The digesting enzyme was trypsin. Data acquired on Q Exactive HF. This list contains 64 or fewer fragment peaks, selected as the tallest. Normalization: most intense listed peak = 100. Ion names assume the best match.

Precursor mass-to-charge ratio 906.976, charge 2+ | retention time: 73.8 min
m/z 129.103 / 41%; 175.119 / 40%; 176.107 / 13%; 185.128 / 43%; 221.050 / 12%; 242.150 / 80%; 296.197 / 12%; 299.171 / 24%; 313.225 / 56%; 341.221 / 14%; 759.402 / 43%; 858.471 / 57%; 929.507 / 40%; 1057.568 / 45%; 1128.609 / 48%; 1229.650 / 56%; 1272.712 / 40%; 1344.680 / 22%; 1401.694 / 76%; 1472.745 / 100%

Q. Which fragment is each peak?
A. 175.119 y1; 185.128 b2; 242.150 b3; 299.171 QAV internal; 313.225 a4; 341.221 b4; 759.402 y7; 858.471 y8; 929.507 y9; 1057.568 y10; 1128.609 y11; 1229.650 y12; 1344.680 y13; 1401.694 y14; 1472.745 y15

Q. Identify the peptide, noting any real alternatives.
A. IAGVAGDTAQAVAEAELAR, near certain, 99%

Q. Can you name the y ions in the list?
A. y1, y7, y8, y9, y10, y11, y12, y13, y14 and y15.